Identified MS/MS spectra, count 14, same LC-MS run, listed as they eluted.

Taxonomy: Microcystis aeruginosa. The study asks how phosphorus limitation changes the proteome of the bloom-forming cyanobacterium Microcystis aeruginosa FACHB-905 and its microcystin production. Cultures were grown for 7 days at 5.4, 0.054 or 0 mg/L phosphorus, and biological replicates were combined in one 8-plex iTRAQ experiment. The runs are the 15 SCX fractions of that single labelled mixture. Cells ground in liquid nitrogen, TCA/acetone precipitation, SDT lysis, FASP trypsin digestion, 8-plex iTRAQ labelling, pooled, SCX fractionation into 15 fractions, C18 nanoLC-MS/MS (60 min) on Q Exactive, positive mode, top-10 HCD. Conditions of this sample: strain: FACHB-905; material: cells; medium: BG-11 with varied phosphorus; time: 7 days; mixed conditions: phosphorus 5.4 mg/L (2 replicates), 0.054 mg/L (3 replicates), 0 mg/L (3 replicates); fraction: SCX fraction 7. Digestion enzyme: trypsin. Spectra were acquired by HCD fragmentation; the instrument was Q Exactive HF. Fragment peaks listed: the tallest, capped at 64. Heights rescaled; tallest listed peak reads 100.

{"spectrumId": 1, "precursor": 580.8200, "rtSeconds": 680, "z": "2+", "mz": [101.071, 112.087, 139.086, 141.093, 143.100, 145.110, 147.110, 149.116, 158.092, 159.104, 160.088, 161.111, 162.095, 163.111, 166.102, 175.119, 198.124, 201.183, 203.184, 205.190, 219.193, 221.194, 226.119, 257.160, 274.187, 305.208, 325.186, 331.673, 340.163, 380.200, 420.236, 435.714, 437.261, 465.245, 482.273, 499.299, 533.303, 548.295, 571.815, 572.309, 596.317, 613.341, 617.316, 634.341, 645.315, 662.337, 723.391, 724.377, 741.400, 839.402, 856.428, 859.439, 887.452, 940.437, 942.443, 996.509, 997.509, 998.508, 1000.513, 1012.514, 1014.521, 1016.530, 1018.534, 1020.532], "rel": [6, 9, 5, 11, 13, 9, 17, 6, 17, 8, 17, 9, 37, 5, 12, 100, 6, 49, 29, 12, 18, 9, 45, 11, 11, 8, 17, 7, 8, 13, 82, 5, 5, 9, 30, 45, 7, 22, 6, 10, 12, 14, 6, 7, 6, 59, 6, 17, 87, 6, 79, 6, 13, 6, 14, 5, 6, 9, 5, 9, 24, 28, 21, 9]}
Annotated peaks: 175.119 y1 +R, 274.187 y2 +V, 499.299 y4 +PQ, 613.341 y5 +N, 741.400 y6 +Q, 420.236 b1 +(+304.21)-D, 548.295 b2 +Q, 662.337 b3 +N, 887.452 b5 +PQ, 158.092 y1-NH3, 257.160 y2-NH3, 482.273 y4-NH3, 596.317 y5-NH3, 724.377 y6-NH3, 645.315 b3-NH3, 634.341 a3, 571.815 precursor-H2O 2+, 572.309 precursor-NH3 2+, 198.124 int. PQ-CO, 226.119 int. PQ, 325.186 int. PQV, 340.163 int. QNP, 101.071 imm(Q), 112.087 imm(R-NH3)
Peptide: (+304.21)-DQNPQVR 0.98
PTMs: an iTRAQ 8-plex tag on the N-terminus | Intensity explained: 53%

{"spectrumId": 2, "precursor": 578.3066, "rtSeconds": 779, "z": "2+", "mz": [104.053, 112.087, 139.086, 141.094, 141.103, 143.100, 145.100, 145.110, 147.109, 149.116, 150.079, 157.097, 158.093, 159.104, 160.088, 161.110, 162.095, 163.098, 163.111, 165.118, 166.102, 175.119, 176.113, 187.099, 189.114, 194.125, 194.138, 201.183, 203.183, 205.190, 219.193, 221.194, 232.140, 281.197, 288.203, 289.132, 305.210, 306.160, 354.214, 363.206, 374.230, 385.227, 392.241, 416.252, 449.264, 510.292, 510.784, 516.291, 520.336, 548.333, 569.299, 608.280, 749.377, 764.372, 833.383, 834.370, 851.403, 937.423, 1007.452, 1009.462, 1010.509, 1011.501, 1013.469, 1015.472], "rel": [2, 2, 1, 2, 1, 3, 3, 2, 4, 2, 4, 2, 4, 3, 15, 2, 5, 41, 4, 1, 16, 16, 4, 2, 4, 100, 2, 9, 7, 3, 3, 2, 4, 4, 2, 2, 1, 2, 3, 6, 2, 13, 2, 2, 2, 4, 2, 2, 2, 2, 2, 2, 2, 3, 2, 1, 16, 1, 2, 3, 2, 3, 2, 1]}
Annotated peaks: 175.119 y1 +R, 306.160 y2 +M, 608.280 y5 +SNT, 764.372 y7 +GV, 392.241 b1 +(+304.21)-S, 449.264 b2 +G, 548.333 b3 +V, 158.093 y1-NH3, 289.132 y2-NH3, 520.336 a3, 569.299 precursor-H2O 2+, 104.053 imm(M), 112.087 imm(R-NH3), 305.210 cleaved tag
Peptide: (+304.21)-SGVSNTMR 0.90
PTMs: an iTRAQ 8-plex tag on the N-terminus | Intensity explained: 12%

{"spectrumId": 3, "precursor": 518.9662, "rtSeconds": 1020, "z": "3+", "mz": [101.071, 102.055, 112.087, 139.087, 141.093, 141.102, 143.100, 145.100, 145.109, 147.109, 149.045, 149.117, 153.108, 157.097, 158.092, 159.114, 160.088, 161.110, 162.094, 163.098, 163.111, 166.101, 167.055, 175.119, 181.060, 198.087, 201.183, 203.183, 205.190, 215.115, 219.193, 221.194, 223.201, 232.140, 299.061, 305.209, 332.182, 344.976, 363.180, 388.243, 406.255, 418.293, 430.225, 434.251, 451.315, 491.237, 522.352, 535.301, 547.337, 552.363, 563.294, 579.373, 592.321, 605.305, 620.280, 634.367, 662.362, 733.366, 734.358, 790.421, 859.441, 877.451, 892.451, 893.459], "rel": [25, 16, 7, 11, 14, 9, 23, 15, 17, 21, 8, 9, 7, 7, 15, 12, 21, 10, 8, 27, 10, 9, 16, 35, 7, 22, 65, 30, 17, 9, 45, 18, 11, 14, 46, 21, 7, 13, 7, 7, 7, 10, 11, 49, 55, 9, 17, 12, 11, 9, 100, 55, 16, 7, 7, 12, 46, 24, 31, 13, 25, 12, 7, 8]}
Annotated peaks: 451.315 y1 +K(+304.21), 522.352 y2 +A, 579.373 y3 +G, 434.251 b1 +(+304.21)-E, 563.294 b2 +E, 662.362 b3 +V, 790.421 b4 +Q, 877.451 b5 +S, 859.441 b5-H2O, 406.255 a1, 535.301 a2, 634.367 a3, 101.071 imm(Q), 102.055 imm(E), 305.209 cleaved tag
Peptide: (+304.21)-EEVQSVGAK(+304.21) 0.99
PTMs: an iTRAQ 8-plex tag on the N-terminus and an iTRAQ 8-plex tag on K9 | Intensity explained: 37%

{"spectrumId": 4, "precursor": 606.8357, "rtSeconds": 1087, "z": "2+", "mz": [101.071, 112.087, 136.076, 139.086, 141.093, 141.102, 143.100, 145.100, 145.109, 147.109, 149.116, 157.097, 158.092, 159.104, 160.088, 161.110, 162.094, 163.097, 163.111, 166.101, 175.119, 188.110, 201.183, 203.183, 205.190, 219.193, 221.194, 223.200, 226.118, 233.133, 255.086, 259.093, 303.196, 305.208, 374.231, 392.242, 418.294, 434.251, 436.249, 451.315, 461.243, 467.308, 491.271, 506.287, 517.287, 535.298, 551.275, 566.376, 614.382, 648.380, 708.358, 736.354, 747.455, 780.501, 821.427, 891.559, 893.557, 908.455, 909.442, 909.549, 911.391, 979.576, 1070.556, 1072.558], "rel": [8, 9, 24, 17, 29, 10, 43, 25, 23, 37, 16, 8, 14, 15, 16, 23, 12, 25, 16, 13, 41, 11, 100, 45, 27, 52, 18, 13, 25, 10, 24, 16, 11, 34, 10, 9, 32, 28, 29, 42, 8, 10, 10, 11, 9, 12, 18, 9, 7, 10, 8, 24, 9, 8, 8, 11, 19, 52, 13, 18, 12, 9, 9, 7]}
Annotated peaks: 175.119 y1 +R, 461.243 y4 +ATN, 821.427 y7 +NVF, 392.242 b1 +(+304.21)-S, 506.287 b2 +N, 158.092 y1-NH3, 112.087 imm(R-NH3)
Peptide: (+304.21)-SNVFATNR 0.90
PTMs: an iTRAQ 8-plex tag on the N-terminus | Intensity explained: 8%

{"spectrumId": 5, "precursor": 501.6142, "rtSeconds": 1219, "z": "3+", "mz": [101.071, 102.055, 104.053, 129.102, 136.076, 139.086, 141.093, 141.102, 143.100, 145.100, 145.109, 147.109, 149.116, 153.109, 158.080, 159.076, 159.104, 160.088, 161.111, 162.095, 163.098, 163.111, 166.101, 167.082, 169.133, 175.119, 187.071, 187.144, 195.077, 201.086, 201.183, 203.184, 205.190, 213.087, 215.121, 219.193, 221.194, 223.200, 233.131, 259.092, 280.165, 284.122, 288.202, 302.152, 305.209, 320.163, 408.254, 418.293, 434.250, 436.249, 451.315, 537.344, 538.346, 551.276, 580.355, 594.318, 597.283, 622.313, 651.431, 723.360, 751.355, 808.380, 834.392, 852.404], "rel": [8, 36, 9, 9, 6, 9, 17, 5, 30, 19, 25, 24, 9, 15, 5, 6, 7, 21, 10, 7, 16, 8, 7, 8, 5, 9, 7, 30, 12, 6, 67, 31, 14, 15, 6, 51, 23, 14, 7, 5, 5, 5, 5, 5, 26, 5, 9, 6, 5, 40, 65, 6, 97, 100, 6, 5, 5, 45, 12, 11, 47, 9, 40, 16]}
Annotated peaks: 451.315 y1 +K(+304.21), 538.346 y2 +S, 651.431 y3 +I, 436.249 b1 +(+304.21)-M, 551.276 b2 +D, 622.313 b3 +A, 751.355 b4 +E, 852.404 b5 +T, 834.392 b5-H2O, 408.254 a1, 594.318 a3, 723.360 a4, 159.076 int. DA-CO, 187.071 int. DA, 201.086 int. AE, 102.055 imm(E), 104.053 imm(M), 305.209 cleaved tag
Peptide: (+304.21)-MDAETISK(+304.21) 0.99
PTMs: an iTRAQ 8-plex tag on the N-terminus and an iTRAQ 8-plex tag on K8 | Intensity explained: 48%

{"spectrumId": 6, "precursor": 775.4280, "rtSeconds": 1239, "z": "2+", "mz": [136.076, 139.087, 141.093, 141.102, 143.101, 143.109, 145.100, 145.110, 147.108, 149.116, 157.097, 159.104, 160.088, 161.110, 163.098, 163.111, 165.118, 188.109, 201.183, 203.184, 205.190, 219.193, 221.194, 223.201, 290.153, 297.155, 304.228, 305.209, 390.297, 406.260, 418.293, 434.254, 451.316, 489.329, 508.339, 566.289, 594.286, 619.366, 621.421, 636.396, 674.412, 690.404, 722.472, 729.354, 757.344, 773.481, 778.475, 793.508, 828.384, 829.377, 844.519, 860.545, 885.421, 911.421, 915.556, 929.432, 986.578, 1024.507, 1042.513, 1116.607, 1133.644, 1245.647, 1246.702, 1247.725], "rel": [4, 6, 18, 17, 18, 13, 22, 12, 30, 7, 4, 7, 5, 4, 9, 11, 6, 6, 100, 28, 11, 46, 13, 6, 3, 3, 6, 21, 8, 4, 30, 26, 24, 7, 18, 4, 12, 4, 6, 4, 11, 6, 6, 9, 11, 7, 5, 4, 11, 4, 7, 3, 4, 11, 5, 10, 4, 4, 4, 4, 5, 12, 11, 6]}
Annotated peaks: 451.316 y1 +K(+304.21), 508.339 y2 +G, 621.421 y3 +I, 722.472 y4 +T, 793.508 y5 +A, 1116.607 y7 +C(+57.02)Y, 434.254 b1 +(+304.21)-E, 594.286 b2 +C(+57.02), 757.344 b3 +Y, 828.384 b4 +A, 929.432 b5 +T, 1042.513 b6 +I, 911.421 b5-H2O, 1024.507 b6-H2O, 406.260 a1, 566.289 a2, 729.354 a3, 136.076 imm(Y), 305.209 cleaved tag
Peptide: (+304.21)-EC(+57.02)YATIGK(+304.21) 0.99
PTMs: an iTRAQ 8-plex tag on the N-terminus, carbamidomethylation on C2 and an iTRAQ 8-plex tag on K8 | Intensity explained: 26%

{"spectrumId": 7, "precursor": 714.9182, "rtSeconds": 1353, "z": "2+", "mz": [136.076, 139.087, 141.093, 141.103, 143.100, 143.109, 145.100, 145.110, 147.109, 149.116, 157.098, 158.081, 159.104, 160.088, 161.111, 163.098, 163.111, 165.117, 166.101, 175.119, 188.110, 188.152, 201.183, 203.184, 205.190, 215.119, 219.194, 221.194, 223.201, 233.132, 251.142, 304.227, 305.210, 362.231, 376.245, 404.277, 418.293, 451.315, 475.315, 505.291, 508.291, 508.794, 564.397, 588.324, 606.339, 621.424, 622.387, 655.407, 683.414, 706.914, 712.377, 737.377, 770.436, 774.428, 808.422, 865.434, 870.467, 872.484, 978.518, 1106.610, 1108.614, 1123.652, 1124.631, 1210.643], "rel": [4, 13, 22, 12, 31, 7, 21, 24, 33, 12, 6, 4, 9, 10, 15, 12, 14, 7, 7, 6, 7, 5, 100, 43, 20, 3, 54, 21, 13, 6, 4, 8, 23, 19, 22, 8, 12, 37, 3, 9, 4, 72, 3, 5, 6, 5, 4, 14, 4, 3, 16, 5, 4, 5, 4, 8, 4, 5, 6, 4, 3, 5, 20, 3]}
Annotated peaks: 451.315 y1 +K(+304.21), 564.397 y2 +L, 621.424 y3 +G, 376.245 b1 +(+304.21)-A, 505.291 b2 +E, 606.339 b3 +T, 737.377 b4 +M, 808.422 b5 +A, 865.434 b6 +G, 978.518 b7 +L, 588.324 b3-H2O, 305.210 cleaved tag
Peptide: (+304.21)-AETMAGLK(+304.21) 0.90
PTMs: an iTRAQ 8-plex tag on the N-terminus and an iTRAQ 8-plex tag on K8 | Intensity explained: 15%

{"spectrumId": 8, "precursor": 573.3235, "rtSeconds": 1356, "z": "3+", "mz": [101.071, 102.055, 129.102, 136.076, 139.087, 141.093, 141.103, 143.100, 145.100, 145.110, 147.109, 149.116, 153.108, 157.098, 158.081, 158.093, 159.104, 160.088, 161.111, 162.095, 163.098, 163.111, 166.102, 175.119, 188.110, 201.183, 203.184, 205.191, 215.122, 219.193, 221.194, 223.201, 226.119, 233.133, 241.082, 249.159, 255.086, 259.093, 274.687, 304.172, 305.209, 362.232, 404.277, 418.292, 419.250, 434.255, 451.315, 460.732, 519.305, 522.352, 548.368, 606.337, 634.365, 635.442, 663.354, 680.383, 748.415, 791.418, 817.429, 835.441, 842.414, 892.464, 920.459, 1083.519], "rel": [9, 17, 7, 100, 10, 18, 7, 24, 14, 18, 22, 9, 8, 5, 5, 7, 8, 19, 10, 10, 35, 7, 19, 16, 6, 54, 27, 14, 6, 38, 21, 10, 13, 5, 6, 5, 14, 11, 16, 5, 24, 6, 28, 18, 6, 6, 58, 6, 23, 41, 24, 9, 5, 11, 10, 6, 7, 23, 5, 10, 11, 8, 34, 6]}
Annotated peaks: 451.315 y1 +K(+304.21), 522.352 y2 +A, 635.442 y3 +L, 404.277 b1 +(+304.21)-V, 519.305 b2 +D, 606.337 b3 +S, 663.354 b4 +G, 791.418 b5 +Q, 920.459 b6 +E, 1083.519 b7 +Y, 892.464 a6, 101.071 imm(Q), 102.055 imm(E), 136.076 imm(Y), 305.209 cleaved tag
Peptide: (+304.21)-VDSGQEYLAK(+304.21) 0.99
PTMs: an iTRAQ 8-plex tag on the N-terminus and an iTRAQ 8-plex tag on K10 | Intensity explained: 39%

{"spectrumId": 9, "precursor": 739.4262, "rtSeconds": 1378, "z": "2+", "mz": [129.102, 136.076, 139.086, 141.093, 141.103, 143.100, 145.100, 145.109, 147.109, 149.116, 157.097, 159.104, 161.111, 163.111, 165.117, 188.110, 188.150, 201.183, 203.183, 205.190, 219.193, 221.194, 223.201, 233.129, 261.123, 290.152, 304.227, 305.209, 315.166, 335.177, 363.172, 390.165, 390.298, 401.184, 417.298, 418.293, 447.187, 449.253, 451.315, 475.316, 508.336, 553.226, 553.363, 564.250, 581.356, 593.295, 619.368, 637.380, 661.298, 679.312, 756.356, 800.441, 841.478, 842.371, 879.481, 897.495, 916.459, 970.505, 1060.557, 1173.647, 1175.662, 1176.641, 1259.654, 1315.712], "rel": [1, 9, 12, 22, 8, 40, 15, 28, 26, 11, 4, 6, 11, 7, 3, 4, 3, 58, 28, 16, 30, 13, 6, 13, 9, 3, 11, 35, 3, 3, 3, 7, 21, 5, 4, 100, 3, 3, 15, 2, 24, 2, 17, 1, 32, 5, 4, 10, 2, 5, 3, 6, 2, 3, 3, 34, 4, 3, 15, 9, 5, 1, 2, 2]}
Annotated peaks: 451.315 y1 +K(+304.21), 508.336 y2 +G, 637.380 y3 +E, 800.441 y4 +Y, 897.495 y5 +P, 449.253 y5 2+, 1060.557 y6 +Y, 418.293 b1 +(+304.21)-I, 581.356 b2 +Y, 841.478 b4 +PY, 970.505 b5 +E, 619.368 y3-H2O, 879.481 y5-H2O, 390.298 a1, 553.363 a2, 390.165 int. PYE, 447.187 int. PYEG, 553.226 int. YPYE, 136.076 imm(Y), 305.209 cleaved tag
Peptide: (+304.21)-IYPYEGK(+304.21) 0.99
PTMs: an iTRAQ 8-plex tag on the N-terminus and an iTRAQ 8-plex tag on K7 | Intensity explained: 43%

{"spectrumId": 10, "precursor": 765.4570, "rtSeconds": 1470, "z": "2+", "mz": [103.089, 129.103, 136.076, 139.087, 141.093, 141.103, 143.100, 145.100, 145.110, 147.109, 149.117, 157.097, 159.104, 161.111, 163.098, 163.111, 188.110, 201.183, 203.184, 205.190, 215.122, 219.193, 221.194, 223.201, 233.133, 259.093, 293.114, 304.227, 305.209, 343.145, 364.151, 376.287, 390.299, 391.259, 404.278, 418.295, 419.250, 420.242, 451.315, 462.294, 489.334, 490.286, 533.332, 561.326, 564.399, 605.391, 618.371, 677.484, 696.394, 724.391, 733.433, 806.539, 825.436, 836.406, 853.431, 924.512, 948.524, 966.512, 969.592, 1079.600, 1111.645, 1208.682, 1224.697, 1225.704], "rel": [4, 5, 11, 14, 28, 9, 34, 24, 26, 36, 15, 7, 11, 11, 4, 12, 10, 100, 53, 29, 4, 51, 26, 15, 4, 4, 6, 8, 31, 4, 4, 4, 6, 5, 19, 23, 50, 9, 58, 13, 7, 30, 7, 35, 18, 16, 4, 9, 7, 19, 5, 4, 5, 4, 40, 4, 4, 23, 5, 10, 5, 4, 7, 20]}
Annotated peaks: 451.315 y1 +K(+304.21), 564.399 y2 +I, 677.484 y3 +I, 969.592 y5 +YE, 1111.645 y7 +AA, 419.250 b1 +(+304.21)-N, 490.286 b2 +A, 561.326 b3 +A, 724.391 b4 +Y, 853.431 b5 +E, 966.512 b6 +I, 1079.600 b7 +I, 836.406 b5-NH3, 391.259 a1, 462.294 a2, 533.332 a3, 696.394 a4, 825.436 a5, 364.151 int. AYE, 136.076 imm(Y), 305.209 cleaved tag
Peptide: (+304.21)-NAAYEIIK(+304.21) 0.99
PTMs: an iTRAQ 8-plex tag on the N-terminus and an iTRAQ 8-plex tag on K8 | Intensity explained: 36%

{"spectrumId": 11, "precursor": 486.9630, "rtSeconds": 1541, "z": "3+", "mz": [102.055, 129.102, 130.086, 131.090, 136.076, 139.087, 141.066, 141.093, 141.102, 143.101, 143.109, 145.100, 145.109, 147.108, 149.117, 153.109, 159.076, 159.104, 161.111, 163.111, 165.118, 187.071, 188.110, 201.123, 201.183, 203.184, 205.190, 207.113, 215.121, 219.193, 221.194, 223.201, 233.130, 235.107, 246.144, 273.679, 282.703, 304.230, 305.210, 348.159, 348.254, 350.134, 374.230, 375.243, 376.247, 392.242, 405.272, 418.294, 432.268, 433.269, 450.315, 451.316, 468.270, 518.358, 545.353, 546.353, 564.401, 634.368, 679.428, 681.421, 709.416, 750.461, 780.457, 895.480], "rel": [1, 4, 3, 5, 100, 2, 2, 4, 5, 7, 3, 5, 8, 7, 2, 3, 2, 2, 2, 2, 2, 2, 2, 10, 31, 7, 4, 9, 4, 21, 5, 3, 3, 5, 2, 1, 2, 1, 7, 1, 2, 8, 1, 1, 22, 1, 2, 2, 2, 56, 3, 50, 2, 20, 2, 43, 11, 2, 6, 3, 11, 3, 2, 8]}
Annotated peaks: 451.316 y1 +K(+304.21), 564.401 y2 +I, 282.703 y2 2+, 679.428 y3 +D, 750.461 y4 +A, 376.247 b1 +(+304.21)-A, 433.269 b2 +G, 546.353 b3 +I, 709.416 b4 +Y, 780.457 b5 +A, 895.480 b6 +D, 348.254 a1, 405.272 a2, 518.358 a3, 681.421 a4, 159.076 int. AD-CO, 187.071 int. AD, 207.113 int. YA-CO, 235.107 int. YA, 350.134 int. YAD, 136.076 imm(Y), 305.210 cleaved tag
Peptide: (+304.21)-AGIYADIK(+304.21) 0.99
PTMs: an iTRAQ 8-plex tag on the N-terminus and an iTRAQ 8-plex tag on K8 | Intensity explained: 67%

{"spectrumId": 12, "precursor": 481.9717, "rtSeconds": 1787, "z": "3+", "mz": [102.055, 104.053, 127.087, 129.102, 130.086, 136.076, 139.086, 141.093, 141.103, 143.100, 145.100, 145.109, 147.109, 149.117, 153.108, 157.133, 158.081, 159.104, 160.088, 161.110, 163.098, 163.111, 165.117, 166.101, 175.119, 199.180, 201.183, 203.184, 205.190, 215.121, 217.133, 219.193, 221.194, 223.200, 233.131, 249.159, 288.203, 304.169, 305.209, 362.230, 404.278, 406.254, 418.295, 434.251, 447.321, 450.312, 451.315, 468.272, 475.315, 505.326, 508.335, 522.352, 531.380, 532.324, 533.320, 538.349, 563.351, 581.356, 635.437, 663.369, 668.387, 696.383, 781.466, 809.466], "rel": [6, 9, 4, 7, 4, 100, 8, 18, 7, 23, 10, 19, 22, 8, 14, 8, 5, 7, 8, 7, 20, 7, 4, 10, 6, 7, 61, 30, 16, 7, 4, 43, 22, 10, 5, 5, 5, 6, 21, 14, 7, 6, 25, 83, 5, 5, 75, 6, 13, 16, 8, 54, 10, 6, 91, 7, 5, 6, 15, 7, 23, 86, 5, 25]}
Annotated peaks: 451.315 y1 +K(+304.21), 522.352 y2 +A, 635.437 y3 +L, 434.251 b1 +(+304.21)-E, 533.320 b2 +V, 696.383 b3 +Y, 809.466 b4 +L, 406.254 a1, 505.326 a2, 668.387 a3, 781.466 a4, 102.055 imm(E), 136.076 imm(Y), 305.209 cleaved tag
Peptide: (+304.21)-EVYLLAK(+304.21) 0.99
PTMs: an iTRAQ 8-plex tag on the N-terminus and an iTRAQ 8-plex tag on K7 | Intensity explained: 51%

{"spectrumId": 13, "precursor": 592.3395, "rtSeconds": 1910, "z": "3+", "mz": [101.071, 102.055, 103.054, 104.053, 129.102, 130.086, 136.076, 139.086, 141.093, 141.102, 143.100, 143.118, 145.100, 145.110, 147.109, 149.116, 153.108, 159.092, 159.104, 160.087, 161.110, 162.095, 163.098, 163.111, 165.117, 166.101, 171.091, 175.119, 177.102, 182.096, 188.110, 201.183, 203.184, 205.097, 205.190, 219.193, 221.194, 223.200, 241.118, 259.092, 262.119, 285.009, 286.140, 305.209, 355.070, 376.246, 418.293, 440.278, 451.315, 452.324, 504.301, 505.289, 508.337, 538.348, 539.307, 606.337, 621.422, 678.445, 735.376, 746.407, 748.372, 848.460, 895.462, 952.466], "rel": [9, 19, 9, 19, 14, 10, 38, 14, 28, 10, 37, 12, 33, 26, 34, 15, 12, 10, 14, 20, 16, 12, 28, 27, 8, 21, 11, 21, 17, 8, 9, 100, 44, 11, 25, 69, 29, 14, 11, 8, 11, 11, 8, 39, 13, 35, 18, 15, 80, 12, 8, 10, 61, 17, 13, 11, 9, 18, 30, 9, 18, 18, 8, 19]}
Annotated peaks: 451.315 y1 +K(+304.21), 508.337 y2 +G, 621.422 y3 +L, 678.445 y4 +G, 376.246 b1 +(+304.21)-A, 504.301 b2 +Q, 746.407 b5 +GQG, 101.071 imm(Q), 305.209 cleaved tag
Peptide: (+304.21)-AQGQGFGFGLGK(+304.21) 0.99
PTMs: an iTRAQ 8-plex tag on the N-terminus and an iTRAQ 8-plex tag on K12 | Intensity explained: 20%

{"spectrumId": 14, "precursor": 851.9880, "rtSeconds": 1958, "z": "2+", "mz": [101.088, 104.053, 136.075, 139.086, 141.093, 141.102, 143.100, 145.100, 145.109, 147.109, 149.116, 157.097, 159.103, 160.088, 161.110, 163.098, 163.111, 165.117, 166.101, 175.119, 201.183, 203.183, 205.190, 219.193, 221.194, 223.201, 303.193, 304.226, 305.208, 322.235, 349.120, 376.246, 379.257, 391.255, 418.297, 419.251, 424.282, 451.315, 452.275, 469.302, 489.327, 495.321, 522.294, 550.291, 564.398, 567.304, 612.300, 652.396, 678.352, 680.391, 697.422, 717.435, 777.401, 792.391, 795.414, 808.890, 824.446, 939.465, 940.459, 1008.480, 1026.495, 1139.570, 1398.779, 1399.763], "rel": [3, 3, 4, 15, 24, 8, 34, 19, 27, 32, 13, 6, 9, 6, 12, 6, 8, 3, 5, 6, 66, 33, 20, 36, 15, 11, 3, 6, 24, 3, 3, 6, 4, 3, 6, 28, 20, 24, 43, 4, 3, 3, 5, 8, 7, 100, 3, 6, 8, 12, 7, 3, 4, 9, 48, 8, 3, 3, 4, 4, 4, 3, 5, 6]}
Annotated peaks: 451.315 y1 +K(+304.21), 564.398 y2 +L, 419.251 b1 +(+304.21)-N, 550.291 b2 +M, 678.352 b3 +Q, 792.391 b4 +N, 939.465 b5 +F, 1026.495 b6 +S, 1139.570 b7 +L, 1008.480 b6-H2O, 391.255 a1, 522.294 a2, 104.053 imm(M), 305.208 cleaved tag
Peptide: (+304.21)-NMQNFSLLK(+304.21) 0.90
PTMs: an iTRAQ 8-plex tag on the N-terminus and an iTRAQ 8-plex tag on K9 | Intensity explained: 15%